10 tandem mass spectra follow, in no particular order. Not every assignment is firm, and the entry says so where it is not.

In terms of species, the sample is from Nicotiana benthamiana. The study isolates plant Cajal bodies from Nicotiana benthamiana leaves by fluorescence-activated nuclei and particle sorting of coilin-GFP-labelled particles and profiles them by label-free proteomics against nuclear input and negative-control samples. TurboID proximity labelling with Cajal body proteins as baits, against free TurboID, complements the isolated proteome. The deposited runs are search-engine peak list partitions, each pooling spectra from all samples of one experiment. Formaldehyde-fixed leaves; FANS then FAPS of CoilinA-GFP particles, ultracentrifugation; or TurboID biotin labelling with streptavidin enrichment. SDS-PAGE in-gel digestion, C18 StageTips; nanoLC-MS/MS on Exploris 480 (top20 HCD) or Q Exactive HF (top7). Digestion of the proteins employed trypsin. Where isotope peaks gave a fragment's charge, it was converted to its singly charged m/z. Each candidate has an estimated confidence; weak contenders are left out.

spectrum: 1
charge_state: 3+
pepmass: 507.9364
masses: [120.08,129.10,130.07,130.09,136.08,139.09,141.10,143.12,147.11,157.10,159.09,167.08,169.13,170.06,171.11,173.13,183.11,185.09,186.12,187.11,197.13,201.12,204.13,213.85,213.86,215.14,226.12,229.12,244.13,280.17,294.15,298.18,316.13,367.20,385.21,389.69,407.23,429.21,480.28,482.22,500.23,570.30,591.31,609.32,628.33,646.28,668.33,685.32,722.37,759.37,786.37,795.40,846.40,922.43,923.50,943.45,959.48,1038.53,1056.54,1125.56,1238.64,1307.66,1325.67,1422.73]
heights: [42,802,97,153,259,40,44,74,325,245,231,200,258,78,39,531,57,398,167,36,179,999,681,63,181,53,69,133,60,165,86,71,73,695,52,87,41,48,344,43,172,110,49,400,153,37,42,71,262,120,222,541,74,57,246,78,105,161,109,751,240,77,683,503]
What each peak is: 147.11 = y(1)+ +K; 204.13 = y(2)+ +G; 367.20 = y(3)+ +Y; 480.28 = y(4)+ +I; 609.32 = y(5)+ +E; 795.40 = y(6)+ +W; 923.50 = y(7)+ +K; 1038.53 = y(8)+ +D; 1125.56 = y(9)+ +S; 1238.64 = y(10)+ +L; 1325.67 = y(11)+ +S; 1422.73 = y(12)+ +P; 197.13 = b(2)+ +VP; 129.10 = y(1)-H2O+; 130.09 = y(1)-NH3+; 186.12 = y(2)-H2O+; 187.11 = y(2)-NH3+; 591.31 = y(5)-H2O+; 389.69 = y(6)-NH3++; 1307.66 = y(11)-H2O+; 169.13 = a(2)+; 157.10 = int PS-CO; 167.08 = int PS-H2O; 173.13 = int SL-CO; 183.11 = int SL-H2O; 185.09 = int PS; 201.12 = int SL; 244.13 = int DK; 280.17 = int PSL-H2O; 298.18 = int PSL; 316.13 = int WE; 385.21 = int PSLS; 429.21 = int WEI; 500.23 = int PSLSD; 628.33 = int PSLSDK; 136.08 = immonium Y; 159.09 = immonium W
Ranking:
1. VPSLSDKWEIYGK [very strong, 99%]
Residues the ladder does not order: none

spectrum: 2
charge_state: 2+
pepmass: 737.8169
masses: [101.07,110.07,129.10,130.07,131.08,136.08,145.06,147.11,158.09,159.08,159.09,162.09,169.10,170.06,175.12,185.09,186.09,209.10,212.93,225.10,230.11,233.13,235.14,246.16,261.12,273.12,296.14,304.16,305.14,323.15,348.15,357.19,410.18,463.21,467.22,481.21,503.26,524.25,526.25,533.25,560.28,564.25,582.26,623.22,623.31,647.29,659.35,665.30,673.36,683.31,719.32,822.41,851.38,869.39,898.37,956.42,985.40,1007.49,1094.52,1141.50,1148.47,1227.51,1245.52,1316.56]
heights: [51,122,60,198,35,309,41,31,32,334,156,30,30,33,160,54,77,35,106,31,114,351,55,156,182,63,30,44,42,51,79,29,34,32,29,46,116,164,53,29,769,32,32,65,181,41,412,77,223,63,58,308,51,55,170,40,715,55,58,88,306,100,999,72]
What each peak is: 175.12 = y(1)+ +R; 304.16 = y(2)+ +E; 467.22 = y(3)+ +Y; 524.25 = y(4)+ +G; 623.31 = y(5)+ +V; 898.37 = y(7)+ +C(+57.02)D; 985.40 = y(8)+ +S; 1148.47 = y(9)+ +Y; 1245.52 = y(10)+ +P; 1316.56 = y(11)+ +A; 159.08 = b(2)+ +TG; 230.11 = b(3)+ +A; 158.09 = y(1)-NH3+; 1227.51 = y(10)-H2O+; 131.08 = a(2)+; 169.10 = int AP; 233.13 = int PY-CO; 261.12 = int PY; 348.15 = int PYS; 623.22 = int PYSC(+57.02)D; 136.08 = immonium Y
Ranking:
1. TGAPYSC(+57.02)DVGYER [very strong, 99%]
Residues the ladder does not order: T1-G2, C7-D8

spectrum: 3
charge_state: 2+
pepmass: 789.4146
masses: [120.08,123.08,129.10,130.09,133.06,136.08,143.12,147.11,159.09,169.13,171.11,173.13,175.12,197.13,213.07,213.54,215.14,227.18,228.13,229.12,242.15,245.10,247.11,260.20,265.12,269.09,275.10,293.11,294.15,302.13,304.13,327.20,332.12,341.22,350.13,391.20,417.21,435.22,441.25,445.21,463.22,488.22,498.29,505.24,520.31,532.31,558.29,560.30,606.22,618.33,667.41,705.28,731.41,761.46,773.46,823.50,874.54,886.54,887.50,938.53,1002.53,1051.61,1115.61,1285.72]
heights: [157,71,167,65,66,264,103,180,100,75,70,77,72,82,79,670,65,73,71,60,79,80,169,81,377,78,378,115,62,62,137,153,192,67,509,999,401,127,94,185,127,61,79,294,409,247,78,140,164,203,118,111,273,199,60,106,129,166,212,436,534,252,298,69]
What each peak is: 147.11 = y(1)+ +K; 294.15 = y(2)+ +M(+15.99); 391.20 = y(3)+ +P; 505.24 = y(4)+ +N; 618.33 = y(5)+ +L; 731.41 = y(6)+ +I; 887.50 = y(8)+ +GV; 1002.53 = y(9)+ +D; 1115.61 = y(10)+ +I; 1285.72 = y(12)+ +GL; 293.11 = b(2)+ +EY; 350.13 = b(3)+ +G; 463.22 = b(4)+ +L; 129.10 = y(1)-H2O+; 130.09 = y(1)-NH3+; 327.20 = y(3)-CH4SO+; 441.25 = y(4)-CH4SO+; 488.22 = y(4)-NH3+; 667.41 = y(6)-CH4SO+; 823.50 = y(8)-CH4SO+; 938.53 = y(9)-CH4SO+; 1051.61 = y(10)-CH4SO+; 275.10 = b(2)-H2O+; 332.12 = b(3)-H2O+; 445.21 = b(4)-H2O+; 558.29 = b(5)-H2O+; 265.12 = a(2)+; 435.22 = a(4)+; 143.12 = int GL-CO; 171.11 = int GL; 227.18 = int LI; 228.13 = int LN; 229.12 = int ID; 245.10 = int PM(+15.99); 341.22 = int ILN; 136.08 = immonium Y
Ranking:
1. EYGLIDGVILNPM(+15.99)K [very strong, 99%]
Residues the ladder does not order: E1-Y2, G7-V8

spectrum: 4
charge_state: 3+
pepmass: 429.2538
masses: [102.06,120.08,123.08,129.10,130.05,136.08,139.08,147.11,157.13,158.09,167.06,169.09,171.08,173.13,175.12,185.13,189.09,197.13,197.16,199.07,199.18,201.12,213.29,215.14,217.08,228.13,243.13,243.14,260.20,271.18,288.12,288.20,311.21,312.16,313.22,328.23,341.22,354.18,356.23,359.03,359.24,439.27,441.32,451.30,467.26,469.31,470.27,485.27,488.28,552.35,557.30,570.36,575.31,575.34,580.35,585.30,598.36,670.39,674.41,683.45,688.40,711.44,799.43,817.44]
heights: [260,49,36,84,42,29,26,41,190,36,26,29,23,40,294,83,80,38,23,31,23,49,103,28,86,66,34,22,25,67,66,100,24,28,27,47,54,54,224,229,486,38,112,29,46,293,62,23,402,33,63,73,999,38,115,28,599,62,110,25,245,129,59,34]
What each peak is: 175.12 = y(1)+ +R; 288.20 = y(2)+ +I; 359.24 = y(3)+ +A; 488.28 = y(4)+ +E; 575.31 = y(5)+ +S; 688.40 = y(6)+ +L; 817.44 = y(7)+ +E; 243.14 = b(3)+ +KGG; 356.23 = b(4)+ +L; 469.31 = b(5)+ +L; 598.36 = b(6)+ +E; 711.44 = b(7)+ +L; 158.09 = y(1)-NH3+; 271.18 = y(2)-NH3+; 470.27 = y(4)-H2O+; 557.30 = y(5)-H2O+; 670.39 = y(6)-H2O+; 799.43 = y(7)-H2O+; 451.30 = b(5)-H2O+; 580.35 = b(6)-H2O+; 328.23 = a(4)+; 441.32 = a(5)+; 570.36 = a(6)+; 683.45 = a(7)+; 157.13 = int AI-CO; 173.13 = int LS-CO; 185.13 = int AI; 189.09 = int SE-CO; 199.07 = int SE-H2O; 201.12 = int LS; 215.14 = int LE-CO; 217.08 = int SE; 228.13 = int GGL; 243.13 = int LE; 288.12 = int SEA; 341.22 = int GGLL; 102.06 = immonium E
Ranking:
1. KGGLLELSEAIR [very strong, 99%]
Residues the ladder does not order: K1-G3

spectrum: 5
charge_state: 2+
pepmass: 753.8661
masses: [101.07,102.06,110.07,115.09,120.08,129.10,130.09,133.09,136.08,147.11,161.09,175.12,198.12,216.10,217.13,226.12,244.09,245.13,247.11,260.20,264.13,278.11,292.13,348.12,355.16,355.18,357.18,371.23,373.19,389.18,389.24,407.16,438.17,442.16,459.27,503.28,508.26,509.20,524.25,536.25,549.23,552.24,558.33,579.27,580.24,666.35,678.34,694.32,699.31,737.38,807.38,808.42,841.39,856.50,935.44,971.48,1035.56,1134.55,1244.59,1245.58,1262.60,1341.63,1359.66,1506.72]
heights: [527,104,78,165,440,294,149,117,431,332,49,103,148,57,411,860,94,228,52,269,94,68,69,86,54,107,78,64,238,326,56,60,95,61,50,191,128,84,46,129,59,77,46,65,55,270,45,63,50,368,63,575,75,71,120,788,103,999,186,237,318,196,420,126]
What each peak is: 147.11 = y(1)+ +K; 260.20 = y(2)+ +L; 389.24 = y(3)+ +E; 503.28 = y(4)+ +N; 666.35 = y(5)+ +Y; 737.38 = y(6)+ +A; 808.42 = y(7)+ +A; 971.48 = y(8)+ +Y; 1134.55 = y(9)+ +Y; 1262.60 = y(10)+ +Q; 1359.66 = y(11)+ +P; 245.13 = b(2)+ +FP; 373.19 = b(3)+ +Q; 536.25 = b(4)+ +Y; 699.31 = b(5)+ +Y; 841.39 = b(7)+ +AA; 129.10 = y(1)-H2O+; 130.09 = y(1)-NH3+; 371.23 = y(3)-H2O+; 1244.59 = y(10)-H2O+; 1245.58 = y(10)-NH3+; 355.18 = b(3)-H2O+; 217.13 = a(2)+; 508.26 = a(4)+; 1506.72 = parent+; 198.12 = int PQ-CO; 216.10 = int NE-CO; 226.12 = int PQ; 244.09 = int NE; 264.13 = int QY-CO; 278.11 = int YN; 292.13 = int QY; 357.18 = int NEL; 389.18 = int PQY; 407.16 = int YNE; 552.24 = int PQYY; 694.32 = int PQYYAA; 101.07 = immonium Q; 102.06 = immonium E; 120.08 = immonium F; 136.08 = immonium Y
Ranking:
1. FPQYYAAYNELK [very strong, 99%]
Residues the ladder does not order: none

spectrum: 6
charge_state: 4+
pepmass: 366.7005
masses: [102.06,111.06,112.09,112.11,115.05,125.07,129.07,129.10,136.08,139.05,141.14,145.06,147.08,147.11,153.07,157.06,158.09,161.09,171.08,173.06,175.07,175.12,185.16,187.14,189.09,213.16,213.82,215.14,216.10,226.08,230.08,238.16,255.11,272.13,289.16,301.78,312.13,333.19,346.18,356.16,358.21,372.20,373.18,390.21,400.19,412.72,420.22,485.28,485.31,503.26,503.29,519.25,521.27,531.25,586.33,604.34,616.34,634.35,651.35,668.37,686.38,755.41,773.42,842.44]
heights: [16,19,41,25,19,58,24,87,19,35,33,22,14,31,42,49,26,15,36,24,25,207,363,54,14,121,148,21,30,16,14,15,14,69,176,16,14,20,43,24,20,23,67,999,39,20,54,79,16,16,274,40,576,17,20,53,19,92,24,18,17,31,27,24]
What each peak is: 175.12 = y(1)+ +R; 289.16 = y(2)+ +N; 390.21 = y(3)+ +T; 503.29 = y(4)+ +L; 604.34 = y(5)+ +T; 129.10 = b(2)++ +KK; 485.31 = b(4)+ +LD; 686.38 = b(7)+ +GGS; 773.42 = b(8)+ +S; 158.09 = y(1)-NH3+; 272.13 = y(2)-NH3+; 372.20 = y(3)-H2O+; 373.18 = y(3)-NH3+; 485.28 = y(4)-H2O+; 586.33 = y(5)-H2O+; 668.37 = b(7)-H2O+; 755.41 = b(8)-H2O+; 842.44 = b(9)-H2O+; 115.05 = int GG; 145.06 = int GS; 147.08 = int SS-CO; 157.06 = int SS-H2O; 161.09 = int ST-CO; 171.08 = int ST-H2O; 173.06 = int DG; 175.07 = int SS; 187.14 = int TL-CO; 189.09 = int ST; 215.14 = int TL; 216.10 = int TN; 230.08 = int DGG; 112.09 = immonium R-NH3
Ranking:
1. KKLDGGSSSTLTNR [very strong, 99%]
Source protein: Peptide-N4-(N-acetyl-beta- glucosaminyl)asparagine amidase A-like (LOC104220039, A0A1U7W3D8); Residues the ladder does not order: L3-D4, G5-S7

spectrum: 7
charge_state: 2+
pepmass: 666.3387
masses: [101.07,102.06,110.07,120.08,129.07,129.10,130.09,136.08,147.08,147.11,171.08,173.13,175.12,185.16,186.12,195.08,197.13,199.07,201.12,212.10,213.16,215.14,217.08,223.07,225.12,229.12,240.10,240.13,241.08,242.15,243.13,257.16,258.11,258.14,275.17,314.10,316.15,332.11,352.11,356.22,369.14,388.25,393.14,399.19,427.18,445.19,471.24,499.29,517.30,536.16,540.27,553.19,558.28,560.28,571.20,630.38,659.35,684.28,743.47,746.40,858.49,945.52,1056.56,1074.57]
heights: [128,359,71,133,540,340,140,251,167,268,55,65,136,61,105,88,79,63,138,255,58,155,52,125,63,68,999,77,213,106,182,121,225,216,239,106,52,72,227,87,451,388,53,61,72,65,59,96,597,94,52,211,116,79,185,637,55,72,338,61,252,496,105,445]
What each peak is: 147.11 = y(1)+ +K; 275.17 = y(2)+ +Q; 388.25 = y(3)+ +L; 517.30 = y(4)+ +E; 630.38 = y(5)+ +I; 743.47 = y(6)+ +I; 858.49 = y(7)+ +D; 945.52 = y(8)+ +S; 1074.57 = y(9)+ +E; 258.11 = b(2)+ +EQ; 129.10 = y(1)-H2O+; 130.09 = y(1)-NH3+; 257.16 = y(2)-H2O+; 258.14 = y(2)-NH3+; 499.29 = y(4)-H2O+; 1056.56 = y(9)-H2O+; 240.10 = b(2)-H2O+; 241.08 = b(2)-NH3+; 369.14 = b(3)-H2O+; 571.20 = b(5)-H2O+; 684.28 = b(6)-H2O+; 102.06 = a(1)+; 199.07 = int ES-H2O; 201.12 = int DI-CO; 215.14 = int IE-CO; 217.08 = int ES; 225.12 = int IE-H2O; 229.12 = int DI; 242.15 = int LQ; 243.13 = int IE; 314.10 = int ESD-H2O; 316.15 = int SDI; 332.11 = int ESD; 356.22 = int IIE; 445.19 = int ESDI; 471.24 = int DIIE; 101.07 = immonium Q
Ranking:
1. EQESDIIELQK [weak, 50%]
2. EQESDILELQK [weak, 50%]
These differ only by I and L, which have the same mass.

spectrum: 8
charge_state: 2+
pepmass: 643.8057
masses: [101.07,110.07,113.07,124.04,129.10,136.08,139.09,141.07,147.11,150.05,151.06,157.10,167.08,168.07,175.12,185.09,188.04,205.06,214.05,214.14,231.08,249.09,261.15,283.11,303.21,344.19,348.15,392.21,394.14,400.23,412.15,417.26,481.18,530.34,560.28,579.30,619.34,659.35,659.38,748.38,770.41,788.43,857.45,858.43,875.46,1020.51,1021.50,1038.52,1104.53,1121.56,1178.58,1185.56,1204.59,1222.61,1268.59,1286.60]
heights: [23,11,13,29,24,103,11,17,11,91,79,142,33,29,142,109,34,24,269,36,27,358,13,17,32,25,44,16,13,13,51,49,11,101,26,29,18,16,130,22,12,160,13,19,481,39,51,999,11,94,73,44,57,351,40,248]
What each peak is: 175.12 = y(1)+ +R; 303.21 = y(2)+ +K; 417.26 = y(3)+ +N; 530.34 = y(4)+ +L; 659.38 = y(5)+ +E; 788.43 = y(6)+ +E; 875.46 = y(7)+ +S; 1038.52 = y(8)+ +Y; 1185.56 = y(9)+ +M(+15.99); 249.09 = b(2)+ +TM(+15.99); 412.15 = b(3)+ +Y; 400.23 = y(3)-NH3+; 770.41 = y(6)-H2O+; 857.45 = y(7)-H2O+; 858.43 = y(7)-NH3+; 1020.51 = y(8)-H2O+; 1021.50 = y(8)-NH3+; 1121.56 = y(9)-CH4SO+; 185.09 = b(2)-CH4SO+; 231.08 = b(2)-H2O+; 348.15 = b(3)-CH4SO+; 394.14 = b(3)-H2O+; 481.18 = b(4)-H2O+; 1286.60 = parent+; 136.08 = immonium Y
Ranking:
1. TM(+15.99)YSEELNKR [very strong, 99%]
Residues the ladder does not order: none

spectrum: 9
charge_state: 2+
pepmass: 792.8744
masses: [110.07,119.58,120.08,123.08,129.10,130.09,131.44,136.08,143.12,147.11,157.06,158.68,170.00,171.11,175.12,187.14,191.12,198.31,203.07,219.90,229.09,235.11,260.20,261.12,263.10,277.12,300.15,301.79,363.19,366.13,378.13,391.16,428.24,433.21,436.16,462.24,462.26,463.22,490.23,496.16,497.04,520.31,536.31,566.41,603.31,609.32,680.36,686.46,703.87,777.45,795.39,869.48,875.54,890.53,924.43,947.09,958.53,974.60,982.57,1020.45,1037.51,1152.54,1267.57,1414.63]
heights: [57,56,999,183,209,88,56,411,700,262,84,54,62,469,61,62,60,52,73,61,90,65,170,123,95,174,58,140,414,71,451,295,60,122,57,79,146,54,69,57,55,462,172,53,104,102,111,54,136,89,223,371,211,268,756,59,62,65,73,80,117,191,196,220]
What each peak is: 147.11 = y(1)+ +K; 363.19 = y(3)+ +SE; 462.26 = y(4)+ +V; 609.32 = y(5)+ +F; 680.36 = y(6)+ +A; 795.39 = y(7)+ +D; 924.43 = y(8)+ +E; 1037.51 = y(9)+ +I; 1152.54 = y(10)+ +D; 1267.57 = y(11)+ +D; 1414.63 = y(12)+ +F; 171.11 = b(2)+ +AV; 433.21 = b(4)+ +FD; 129.10 = y(1)-H2O+; 130.09 = y(1)-NH3+; 143.12 = a(2)+; 235.11 = int FD-CO; 263.10 = int FD; 378.13 = int FDD; 463.22 = int FVSE; 120.08 = immonium F
Ranking:
1. AVFDDIEDAFVSEK [very strong, 99%]
Residues the ladder does not order: A1-V2, S12-E13

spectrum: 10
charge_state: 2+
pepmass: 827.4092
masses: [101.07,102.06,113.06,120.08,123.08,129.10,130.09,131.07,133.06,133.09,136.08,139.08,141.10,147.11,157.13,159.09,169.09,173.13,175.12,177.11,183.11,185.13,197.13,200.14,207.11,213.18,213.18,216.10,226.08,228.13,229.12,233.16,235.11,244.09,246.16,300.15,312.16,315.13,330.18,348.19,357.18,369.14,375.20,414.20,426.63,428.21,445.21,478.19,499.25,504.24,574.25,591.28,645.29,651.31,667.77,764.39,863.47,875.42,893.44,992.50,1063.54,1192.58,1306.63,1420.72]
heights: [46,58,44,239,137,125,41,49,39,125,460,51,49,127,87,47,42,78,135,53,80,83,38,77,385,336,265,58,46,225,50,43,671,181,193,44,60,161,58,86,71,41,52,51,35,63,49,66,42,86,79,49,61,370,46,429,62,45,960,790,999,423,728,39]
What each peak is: 175.12 = y(1)+ +R; 246.16 = y(2)+ +A; 375.20 = y(3)+ +E; 504.24 = y(4)+ +E; 651.31 = y(5)+ +F; 764.39 = y(6)+ +L; 893.44 = y(7)+ +E; 992.50 = y(8)+ +V; 1063.54 = y(9)+ +A; 1192.58 = y(10)+ +E; 1306.63 = y(11)+ +N; 235.11 = b(2)+ +YA; 348.19 = b(3)+ +I; 591.28 = b(5)+ +NE; 875.42 = y(7)-H2O+; 330.18 = b(3)-H2O+; 445.21 = b(4)-NH3+; 574.25 = b(5)-NH3+; 645.29 = b(6)-NH3+; 207.11 = a(2)+; 157.13 = int AI-CO; 185.13 = int AI; 200.14 = int IN-CO; 216.10 = int NE-CO; 226.08 = int NE-H2O; 228.13 = int IN; 229.12 = int VE; 244.09 = int NE; 300.15 = int EAV; 315.13 = int NEA; 357.18 = int INE; 414.20 = int NEAV; 428.21 = int AINE; 102.06 = immonium E; 120.08 = immonium F; 136.08 = immonium Y
Ranking:
1. YAINEAVELFEEAR [very strong, 99%]
Residues the ladder does not order: Y1-A2